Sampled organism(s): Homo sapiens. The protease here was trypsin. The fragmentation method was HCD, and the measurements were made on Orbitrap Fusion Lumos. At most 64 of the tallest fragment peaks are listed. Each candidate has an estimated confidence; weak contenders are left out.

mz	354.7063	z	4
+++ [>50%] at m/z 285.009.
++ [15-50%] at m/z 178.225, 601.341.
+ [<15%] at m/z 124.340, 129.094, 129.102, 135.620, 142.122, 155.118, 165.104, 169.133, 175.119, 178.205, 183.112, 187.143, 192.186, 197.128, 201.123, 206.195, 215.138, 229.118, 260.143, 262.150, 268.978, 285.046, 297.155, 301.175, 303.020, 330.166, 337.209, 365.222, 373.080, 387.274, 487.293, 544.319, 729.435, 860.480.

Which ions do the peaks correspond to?
175.119 y1 | 262.150 y2 | 601.341 y4 | 301.175 y4²⁺ | 729.435 y5 | 365.222 y5²⁺ | 860.480 y6 | 487.293 y7²⁺ | 215.138 b2 | 197.128 b2-H2O | 187.143 a2 | 330.166 internal TLD

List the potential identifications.
LTLDLMKPK(gg)SR (0.95)

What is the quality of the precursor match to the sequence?
We calculate m/z 354.7064, so the error is -0.4 ppm.

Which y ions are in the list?
y1, y2, y4, y5, y6 and y7.

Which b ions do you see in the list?
b2.

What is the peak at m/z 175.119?
m/z 175.119 = y1; the last residue (R), charge 1+.